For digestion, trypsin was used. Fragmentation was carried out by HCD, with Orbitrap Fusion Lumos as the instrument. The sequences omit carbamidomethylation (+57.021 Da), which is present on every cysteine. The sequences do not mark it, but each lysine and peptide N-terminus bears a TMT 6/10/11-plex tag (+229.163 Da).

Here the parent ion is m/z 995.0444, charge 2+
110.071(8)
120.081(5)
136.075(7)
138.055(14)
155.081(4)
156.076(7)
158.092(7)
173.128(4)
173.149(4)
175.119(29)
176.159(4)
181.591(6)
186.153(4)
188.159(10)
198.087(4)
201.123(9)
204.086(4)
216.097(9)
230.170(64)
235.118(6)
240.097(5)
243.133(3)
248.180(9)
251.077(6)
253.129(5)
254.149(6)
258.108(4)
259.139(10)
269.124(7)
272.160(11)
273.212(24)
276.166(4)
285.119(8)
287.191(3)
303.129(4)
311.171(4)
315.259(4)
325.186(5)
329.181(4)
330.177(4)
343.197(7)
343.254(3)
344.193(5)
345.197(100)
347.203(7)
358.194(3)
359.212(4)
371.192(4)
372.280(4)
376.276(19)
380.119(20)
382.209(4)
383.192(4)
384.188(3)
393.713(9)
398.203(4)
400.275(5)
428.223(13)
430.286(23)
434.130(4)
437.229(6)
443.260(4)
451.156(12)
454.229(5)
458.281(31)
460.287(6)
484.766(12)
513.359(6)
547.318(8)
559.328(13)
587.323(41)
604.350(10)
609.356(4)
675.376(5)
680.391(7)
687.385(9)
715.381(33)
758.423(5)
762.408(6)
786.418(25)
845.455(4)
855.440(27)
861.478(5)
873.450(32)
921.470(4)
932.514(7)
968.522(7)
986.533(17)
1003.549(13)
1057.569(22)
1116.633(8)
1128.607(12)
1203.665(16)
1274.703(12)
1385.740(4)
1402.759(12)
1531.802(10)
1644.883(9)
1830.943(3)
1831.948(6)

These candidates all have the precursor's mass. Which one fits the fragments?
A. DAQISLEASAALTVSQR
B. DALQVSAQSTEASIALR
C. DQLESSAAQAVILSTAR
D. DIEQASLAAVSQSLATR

Result: D, DIEQASLAAVSQSLATR. b and y ions matched to peaks: 7 for A, 3 for B, 7 for C and 25 for D.

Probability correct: 99%
Explained peaks: y1-NH3 = 158.092; int. SL-CO = 173.128; y1 = 175.119; int. SQ-H2O = 198.087; int. SL = 201.123; int. SQ = 216.097; tag ion = 230.170; int. EQ-H2O = 240.097; int. IE = 243.133; int. ASL-H2O = 254.149; int. EQ = 258.108; y2-NH3 = 259.139; int. ASL = 272.160; y2 = 276.166; int. SQS-H2O = 285.119; int. SQS = 303.129; int. QSL-H2O = 311.171; int. QSL = 329.181; y3-NH3 = 330.177; int. ASLA = 343.197; b1 = 345.197; y3 = 347.203; int. IEQ = 371.192; a2 = 430.286; y4-NH3 = 443.260; b2 = 458.281; y4 = 460.287; y5 = 547.318; a3 = 559.328; b3 = 587.323; y6 = 675.376; a4 = 687.385; b4 = 715.381; a5 = 758.423; y7 = 762.408; b5 = 786.418; a6 = 845.455; b6-H2O = 855.440; y8 = 861.478; b6 = 873.450; y9 = 932.514; b7-H2O = 968.522; b7 = 986.533; y10 = 1003.549; b8 = 1057.569; y11 = 1116.633; b9 = 1128.607; y12 = 1203.665; y13 = 1274.703; y14-NH3 = 1385.740; y14 = 1402.759; y15 = 1531.802; y16 = 1644.883